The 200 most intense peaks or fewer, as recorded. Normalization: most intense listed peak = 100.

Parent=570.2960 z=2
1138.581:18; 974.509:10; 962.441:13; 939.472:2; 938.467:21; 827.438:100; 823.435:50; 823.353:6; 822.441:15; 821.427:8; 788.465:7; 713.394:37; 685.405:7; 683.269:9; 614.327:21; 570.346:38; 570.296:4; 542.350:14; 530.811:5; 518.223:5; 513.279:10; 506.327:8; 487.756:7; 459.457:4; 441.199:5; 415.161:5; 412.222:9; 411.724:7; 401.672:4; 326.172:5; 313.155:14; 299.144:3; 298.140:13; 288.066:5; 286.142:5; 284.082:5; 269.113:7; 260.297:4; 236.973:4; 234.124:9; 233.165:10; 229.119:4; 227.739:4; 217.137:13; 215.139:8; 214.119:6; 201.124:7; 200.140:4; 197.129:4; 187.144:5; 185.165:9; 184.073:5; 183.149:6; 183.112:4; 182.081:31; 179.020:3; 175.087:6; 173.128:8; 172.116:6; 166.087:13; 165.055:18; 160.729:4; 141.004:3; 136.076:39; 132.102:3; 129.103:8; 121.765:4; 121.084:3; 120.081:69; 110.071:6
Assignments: 166.087 [y1+ +F], 313.155 [y2+ +F], 513.279 [b4+], 614.327 [b5+ +T], 713.394 [b6+ +V], 827.438 [b7+ +N], 974.509 [b8+ +F], 487.756 [b8++], 685.405 [a6+], 570.296 [p++], 120.081 [imm. F], 121.084 [imm. F iso1]
Suggested sequence: RQLDTVNFF
ID confidence: 99%
Calculated mass: 1138.5771 Da; Precursor error: +0.3 ppm; Matched intensity: 35%; Bond coverage: 5 of 8; Protein match: Spatacsin (SPG11, Q96JI7); Protein positions: 540-548; Neutral mass: 1138.577 Da

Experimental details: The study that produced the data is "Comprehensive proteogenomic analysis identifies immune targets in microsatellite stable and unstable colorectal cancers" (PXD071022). organism=Homo sapiens. Conditions of this sample: material: primary tumor tissue (colon); clinical group: colorectal adenocarcinoma; extract: HLA class I peptides (W6/32 immunoprecipitation). Protease: none. Analysis was carried out on Orbitrap Ascend.